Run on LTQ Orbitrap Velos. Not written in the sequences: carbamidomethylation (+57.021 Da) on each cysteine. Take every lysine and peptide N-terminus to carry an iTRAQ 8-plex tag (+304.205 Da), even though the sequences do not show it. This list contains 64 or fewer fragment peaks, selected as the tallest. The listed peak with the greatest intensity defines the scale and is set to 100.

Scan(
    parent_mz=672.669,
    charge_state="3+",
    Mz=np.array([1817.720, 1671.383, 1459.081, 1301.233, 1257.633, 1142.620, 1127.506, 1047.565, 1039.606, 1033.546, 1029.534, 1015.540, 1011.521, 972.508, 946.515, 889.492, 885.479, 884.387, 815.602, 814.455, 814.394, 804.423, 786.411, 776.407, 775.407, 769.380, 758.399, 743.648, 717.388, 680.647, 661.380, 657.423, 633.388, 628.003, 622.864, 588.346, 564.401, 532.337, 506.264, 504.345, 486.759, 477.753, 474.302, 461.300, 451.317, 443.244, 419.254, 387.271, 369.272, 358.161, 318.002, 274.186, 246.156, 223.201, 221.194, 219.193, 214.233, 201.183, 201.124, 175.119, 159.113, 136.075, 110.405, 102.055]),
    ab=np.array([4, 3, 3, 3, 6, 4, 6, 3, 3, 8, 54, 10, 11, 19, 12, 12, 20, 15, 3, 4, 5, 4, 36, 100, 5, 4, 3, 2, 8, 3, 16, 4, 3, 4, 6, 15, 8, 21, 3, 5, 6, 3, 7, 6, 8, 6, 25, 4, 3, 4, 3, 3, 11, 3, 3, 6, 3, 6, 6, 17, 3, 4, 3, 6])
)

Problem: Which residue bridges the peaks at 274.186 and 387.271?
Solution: Spacing 113.085 -> leucine or isoleucine (L/I), residue mass 113.084.

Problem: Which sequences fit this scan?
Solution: NLEDIGSVS(ph)ENSLVR (prob. 99%)

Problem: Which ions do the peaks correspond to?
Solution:
776.41 → b4
1029.53 → y10-H3PO4
786.41 → y7-H3PO4
419.25 → b1
532.34 → b2
885.48 → y8-H3PO4
972.51 → y9-H3PO4
175.12 → y1
661.38 → b3
588.35 → y5
884.39 → y7
889.49 → b5
946.52 → b6
1015.54 → b7-H2O
1033.55 → b7
717.39 → y6
474.30 → y4
102.06 → imm. E
443.24 → y8-H3PO4^2
486.76 → y9-H3PO4^2
1257.63 → y12-H3PO4
1127.51 → y10
201.12 → internal-SL
504.35 → a2
387.27 → y3
358.16 → internal-LED
1142.62 → y11-H3PO4
758.40 → b4-H2O
274.19 → y2
633.39 → a3